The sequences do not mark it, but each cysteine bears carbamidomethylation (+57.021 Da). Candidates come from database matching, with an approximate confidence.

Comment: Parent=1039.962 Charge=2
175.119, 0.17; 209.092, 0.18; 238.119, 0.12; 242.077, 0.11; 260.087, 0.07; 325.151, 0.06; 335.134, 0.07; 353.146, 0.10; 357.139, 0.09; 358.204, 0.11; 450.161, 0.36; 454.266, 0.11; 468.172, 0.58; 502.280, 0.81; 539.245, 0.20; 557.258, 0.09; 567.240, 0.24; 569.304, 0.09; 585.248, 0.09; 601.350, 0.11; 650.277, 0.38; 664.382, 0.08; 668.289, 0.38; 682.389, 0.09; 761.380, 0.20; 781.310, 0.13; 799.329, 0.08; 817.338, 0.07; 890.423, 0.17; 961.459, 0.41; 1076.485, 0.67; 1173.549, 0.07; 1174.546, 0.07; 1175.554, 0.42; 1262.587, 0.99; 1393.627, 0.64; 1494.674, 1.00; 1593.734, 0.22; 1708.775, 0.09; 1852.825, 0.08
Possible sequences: {"EPGSN[Deamidated]VTMSVDAECVPMVR": 0.99}
Chemical formula: C84H139N23O32S3; Calculated monoisotopic mass: 2077.9119 Da; Bonds covered: 14 of 18; From protein: Galectin-3-binding protein (LGALS3BP, Q08380); Position in protein: 188-206; Species: Homo sapiens; Observed mass: 2077.909 Da
Peaks accounted for:
y13: 1494.674
y11: 1262.587
y4: 502.280
y9: 1076.485
y12: 1393.627
b5-H2O: 468.172
y10: 1175.554
y8: 961.459
b7-H2O: 668.289
b6-H2O: 567.240
y14: 1593.734
y6: 761.380
b2-H2O: 209.092
y1: 175.119
y7: 890.423
y5: 601.350
internal GSN[Deamidated]-H2O: 242.077
b4-H2O: 353.146
y15: 1708.775
b6: 585.248
internal PGSN[Deamidated]: 357.139
a6: 557.258
y17: 1852.825
b8-H2O: 799.329
internal GSN[Deamidated]: 260.087
b8: 817.338

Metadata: Taxon: Homo sapiens. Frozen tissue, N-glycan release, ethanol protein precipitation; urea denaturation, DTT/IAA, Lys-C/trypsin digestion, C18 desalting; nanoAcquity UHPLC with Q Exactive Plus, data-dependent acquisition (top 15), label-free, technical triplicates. Conditions of this sample: material: lung tissue; clinical group: lung adenocarcinoma tumor; method: nanoLC-MS/MS, Q Exactive Plus, data-dependent, label-free. Digest: trypsin. Fragmentation was carried out by HCD.